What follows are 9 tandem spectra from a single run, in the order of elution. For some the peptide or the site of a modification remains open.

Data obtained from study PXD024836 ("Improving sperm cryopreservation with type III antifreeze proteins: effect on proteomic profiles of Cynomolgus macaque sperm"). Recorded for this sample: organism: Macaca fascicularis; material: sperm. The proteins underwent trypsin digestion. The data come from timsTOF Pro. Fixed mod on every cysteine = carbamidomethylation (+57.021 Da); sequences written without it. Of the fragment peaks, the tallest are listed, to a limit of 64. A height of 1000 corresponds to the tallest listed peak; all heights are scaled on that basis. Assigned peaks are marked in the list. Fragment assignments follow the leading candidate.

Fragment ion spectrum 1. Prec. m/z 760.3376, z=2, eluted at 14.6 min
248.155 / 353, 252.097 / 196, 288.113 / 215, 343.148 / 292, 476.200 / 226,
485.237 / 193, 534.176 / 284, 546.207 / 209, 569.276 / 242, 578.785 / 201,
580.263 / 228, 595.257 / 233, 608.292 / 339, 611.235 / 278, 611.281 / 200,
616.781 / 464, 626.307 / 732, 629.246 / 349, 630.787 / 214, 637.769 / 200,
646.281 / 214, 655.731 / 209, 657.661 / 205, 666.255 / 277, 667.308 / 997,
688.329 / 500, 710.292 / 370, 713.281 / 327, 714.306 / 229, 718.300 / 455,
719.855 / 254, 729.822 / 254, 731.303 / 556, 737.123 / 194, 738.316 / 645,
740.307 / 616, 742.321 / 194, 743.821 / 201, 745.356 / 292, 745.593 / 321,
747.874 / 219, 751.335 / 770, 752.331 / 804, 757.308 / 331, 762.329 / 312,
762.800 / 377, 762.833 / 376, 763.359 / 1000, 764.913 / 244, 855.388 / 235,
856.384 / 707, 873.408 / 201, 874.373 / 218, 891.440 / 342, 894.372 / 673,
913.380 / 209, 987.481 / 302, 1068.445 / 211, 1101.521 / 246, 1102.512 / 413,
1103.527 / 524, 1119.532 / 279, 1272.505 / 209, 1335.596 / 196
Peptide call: no confident match

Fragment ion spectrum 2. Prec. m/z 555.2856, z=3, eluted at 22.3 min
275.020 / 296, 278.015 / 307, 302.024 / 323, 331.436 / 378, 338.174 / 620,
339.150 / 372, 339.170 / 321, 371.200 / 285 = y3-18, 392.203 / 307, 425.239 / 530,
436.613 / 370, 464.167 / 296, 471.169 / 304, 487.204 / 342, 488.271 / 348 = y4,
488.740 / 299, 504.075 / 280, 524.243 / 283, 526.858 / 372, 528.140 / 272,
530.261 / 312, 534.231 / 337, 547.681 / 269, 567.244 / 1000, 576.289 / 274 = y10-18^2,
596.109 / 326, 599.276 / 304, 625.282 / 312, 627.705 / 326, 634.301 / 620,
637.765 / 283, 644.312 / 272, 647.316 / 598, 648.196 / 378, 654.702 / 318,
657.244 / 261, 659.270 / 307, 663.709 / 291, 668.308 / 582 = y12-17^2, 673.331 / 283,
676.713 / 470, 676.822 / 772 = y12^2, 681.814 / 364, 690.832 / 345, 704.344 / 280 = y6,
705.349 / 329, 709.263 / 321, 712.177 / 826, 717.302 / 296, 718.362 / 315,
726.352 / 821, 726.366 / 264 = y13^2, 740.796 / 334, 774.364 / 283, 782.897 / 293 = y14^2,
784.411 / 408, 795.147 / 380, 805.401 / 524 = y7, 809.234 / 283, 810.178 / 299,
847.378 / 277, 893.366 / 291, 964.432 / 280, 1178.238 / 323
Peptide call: VIVS[Dehydrated]NHNLTDTVQNK, probability 20%; alternatively VIVSNHNLT[Dehydrated]DTVQNK, probability 5%
Localization is not certain.

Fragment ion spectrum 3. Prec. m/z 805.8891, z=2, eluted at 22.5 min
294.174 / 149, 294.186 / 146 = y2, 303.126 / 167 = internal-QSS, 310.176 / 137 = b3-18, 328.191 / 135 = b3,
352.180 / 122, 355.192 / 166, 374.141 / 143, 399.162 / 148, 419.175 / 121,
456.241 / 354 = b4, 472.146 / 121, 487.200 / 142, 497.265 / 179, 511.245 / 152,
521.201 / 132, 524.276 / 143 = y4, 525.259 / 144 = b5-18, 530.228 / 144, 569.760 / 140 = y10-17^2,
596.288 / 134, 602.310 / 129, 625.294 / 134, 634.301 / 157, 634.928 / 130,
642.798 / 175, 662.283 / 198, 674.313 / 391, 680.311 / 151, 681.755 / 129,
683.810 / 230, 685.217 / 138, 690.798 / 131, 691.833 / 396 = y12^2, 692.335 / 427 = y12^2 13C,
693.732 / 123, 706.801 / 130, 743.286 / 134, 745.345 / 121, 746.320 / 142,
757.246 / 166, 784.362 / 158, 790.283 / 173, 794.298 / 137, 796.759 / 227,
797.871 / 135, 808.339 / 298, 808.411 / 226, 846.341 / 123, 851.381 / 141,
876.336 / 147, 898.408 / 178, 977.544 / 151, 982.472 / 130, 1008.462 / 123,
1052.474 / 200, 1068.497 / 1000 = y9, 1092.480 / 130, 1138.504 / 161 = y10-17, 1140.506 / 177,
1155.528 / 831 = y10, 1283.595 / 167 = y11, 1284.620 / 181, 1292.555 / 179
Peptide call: EVVQSSNTNQMVFK, probability 70%

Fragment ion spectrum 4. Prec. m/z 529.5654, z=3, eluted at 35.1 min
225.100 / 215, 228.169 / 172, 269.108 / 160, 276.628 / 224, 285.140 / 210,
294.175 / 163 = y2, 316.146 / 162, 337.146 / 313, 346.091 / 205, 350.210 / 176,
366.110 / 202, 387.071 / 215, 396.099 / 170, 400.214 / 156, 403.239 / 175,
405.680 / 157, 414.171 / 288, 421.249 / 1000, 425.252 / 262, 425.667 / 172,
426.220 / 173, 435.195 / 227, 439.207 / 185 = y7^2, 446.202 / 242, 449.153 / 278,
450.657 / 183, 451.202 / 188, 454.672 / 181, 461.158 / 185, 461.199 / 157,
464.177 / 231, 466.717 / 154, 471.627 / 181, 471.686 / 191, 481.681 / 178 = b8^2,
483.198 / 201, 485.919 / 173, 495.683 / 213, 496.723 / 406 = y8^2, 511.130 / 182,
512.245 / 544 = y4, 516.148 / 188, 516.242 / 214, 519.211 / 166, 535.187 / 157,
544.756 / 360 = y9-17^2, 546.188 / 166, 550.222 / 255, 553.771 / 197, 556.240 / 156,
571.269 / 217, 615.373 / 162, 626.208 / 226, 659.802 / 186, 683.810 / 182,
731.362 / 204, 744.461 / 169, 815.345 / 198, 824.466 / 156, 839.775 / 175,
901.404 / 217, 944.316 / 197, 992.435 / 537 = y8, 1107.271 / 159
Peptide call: CTGYIDHDISMFK, probability 65%

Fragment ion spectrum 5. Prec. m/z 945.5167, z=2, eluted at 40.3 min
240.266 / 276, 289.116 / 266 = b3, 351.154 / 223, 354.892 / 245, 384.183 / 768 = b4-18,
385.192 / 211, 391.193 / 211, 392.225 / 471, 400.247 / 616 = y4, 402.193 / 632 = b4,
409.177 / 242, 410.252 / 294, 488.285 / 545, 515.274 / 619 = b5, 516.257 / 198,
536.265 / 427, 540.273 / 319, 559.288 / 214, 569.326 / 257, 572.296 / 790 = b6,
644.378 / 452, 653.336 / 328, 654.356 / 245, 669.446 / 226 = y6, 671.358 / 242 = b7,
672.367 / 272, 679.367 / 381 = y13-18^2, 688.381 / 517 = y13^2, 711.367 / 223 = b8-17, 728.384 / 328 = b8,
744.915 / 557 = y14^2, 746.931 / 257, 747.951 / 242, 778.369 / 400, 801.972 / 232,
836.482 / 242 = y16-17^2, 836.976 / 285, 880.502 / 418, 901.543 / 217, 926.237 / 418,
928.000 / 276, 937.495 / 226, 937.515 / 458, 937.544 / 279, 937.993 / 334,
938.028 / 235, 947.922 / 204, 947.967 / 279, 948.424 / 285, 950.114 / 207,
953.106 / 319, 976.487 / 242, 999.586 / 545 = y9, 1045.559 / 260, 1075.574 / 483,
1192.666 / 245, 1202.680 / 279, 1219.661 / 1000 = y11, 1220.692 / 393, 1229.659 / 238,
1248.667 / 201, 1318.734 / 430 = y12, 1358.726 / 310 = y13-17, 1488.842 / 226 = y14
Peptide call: NSSLIGVGYTQTLRPGVK, probability 90%
Precursor mass error: -9.6 ppm; Cleavages seen: 9 of 17

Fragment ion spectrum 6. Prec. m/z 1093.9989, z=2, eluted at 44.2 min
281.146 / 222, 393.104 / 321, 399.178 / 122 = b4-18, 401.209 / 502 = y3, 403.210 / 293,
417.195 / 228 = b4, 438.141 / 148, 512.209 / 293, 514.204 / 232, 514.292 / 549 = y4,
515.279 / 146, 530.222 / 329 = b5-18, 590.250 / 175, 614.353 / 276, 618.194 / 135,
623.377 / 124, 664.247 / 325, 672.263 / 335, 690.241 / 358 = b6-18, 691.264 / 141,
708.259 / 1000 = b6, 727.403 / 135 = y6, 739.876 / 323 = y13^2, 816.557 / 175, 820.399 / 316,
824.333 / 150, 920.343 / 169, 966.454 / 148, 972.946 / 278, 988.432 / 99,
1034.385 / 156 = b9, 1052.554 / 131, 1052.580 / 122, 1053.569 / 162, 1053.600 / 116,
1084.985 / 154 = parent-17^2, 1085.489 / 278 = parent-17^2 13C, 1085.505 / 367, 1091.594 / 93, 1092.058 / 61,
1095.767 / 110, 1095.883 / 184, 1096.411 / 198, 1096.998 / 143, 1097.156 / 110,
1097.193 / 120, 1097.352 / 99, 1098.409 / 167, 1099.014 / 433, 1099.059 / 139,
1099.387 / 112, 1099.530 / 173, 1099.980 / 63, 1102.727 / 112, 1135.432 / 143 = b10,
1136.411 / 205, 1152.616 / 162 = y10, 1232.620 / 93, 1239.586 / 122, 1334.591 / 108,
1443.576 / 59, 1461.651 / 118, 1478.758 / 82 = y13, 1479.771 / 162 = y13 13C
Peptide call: ELSSMCPNDTPQVNVLPER at M+1, probability 90%
Cleavages seen: 7 of 18

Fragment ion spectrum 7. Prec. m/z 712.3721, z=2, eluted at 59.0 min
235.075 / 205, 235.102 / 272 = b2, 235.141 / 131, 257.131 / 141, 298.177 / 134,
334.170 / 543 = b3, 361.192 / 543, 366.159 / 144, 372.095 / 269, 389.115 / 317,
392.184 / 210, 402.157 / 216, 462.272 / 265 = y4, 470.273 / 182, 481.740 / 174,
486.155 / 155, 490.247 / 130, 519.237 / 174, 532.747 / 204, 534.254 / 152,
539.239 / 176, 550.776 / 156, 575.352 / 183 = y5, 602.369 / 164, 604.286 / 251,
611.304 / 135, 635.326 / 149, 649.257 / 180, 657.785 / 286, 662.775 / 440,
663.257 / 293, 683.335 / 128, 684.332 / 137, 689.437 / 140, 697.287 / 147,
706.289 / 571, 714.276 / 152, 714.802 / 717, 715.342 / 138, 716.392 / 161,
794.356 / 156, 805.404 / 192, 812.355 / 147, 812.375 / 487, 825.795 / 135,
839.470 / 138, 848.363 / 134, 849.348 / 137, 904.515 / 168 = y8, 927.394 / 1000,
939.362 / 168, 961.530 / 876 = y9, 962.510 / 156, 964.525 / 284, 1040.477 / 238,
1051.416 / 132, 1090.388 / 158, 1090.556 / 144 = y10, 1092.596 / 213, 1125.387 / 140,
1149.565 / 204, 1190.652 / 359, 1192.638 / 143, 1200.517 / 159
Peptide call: AYVEGESLLMALK, probability 80%

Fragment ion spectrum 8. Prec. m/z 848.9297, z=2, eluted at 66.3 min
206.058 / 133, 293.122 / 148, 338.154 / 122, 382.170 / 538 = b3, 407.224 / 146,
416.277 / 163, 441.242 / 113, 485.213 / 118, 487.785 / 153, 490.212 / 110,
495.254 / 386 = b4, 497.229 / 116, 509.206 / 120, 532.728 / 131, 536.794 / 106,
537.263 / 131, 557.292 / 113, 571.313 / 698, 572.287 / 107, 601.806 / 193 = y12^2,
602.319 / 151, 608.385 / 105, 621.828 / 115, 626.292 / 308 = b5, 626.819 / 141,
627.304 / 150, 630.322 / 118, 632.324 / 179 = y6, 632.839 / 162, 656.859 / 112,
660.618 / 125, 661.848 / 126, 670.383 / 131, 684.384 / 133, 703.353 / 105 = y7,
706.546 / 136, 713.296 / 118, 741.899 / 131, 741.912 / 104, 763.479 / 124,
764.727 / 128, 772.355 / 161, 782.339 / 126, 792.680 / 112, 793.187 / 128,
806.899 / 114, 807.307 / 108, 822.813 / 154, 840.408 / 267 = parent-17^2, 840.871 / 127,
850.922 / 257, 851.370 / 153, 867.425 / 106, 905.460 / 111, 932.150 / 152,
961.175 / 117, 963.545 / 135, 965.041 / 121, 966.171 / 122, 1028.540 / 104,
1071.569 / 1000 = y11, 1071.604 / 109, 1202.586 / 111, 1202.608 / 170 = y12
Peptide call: SFFIMPATVADATAVR, probability 60%

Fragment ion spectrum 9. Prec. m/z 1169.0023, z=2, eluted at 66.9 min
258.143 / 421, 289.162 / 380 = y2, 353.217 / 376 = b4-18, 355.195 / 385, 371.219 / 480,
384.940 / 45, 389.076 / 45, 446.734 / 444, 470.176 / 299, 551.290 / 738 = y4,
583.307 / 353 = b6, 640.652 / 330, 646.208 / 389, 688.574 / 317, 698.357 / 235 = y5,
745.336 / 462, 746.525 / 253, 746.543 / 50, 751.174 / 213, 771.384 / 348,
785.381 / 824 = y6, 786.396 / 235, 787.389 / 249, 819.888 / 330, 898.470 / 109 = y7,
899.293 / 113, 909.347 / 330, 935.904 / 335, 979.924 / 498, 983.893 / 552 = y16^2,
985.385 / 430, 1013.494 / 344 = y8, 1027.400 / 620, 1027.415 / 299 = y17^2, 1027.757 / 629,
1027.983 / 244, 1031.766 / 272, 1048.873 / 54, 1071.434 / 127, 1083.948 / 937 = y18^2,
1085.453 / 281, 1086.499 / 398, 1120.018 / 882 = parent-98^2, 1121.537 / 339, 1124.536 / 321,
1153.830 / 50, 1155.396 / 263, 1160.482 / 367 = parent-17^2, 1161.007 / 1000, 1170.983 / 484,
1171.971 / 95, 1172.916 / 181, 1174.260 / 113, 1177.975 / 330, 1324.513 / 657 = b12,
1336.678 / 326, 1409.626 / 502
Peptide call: AVISPDGECS[Phospho]IDDLSFYVNR, probability 90%
Precursor mass error: -5.6 ppm; Cleavages seen: 10 of 19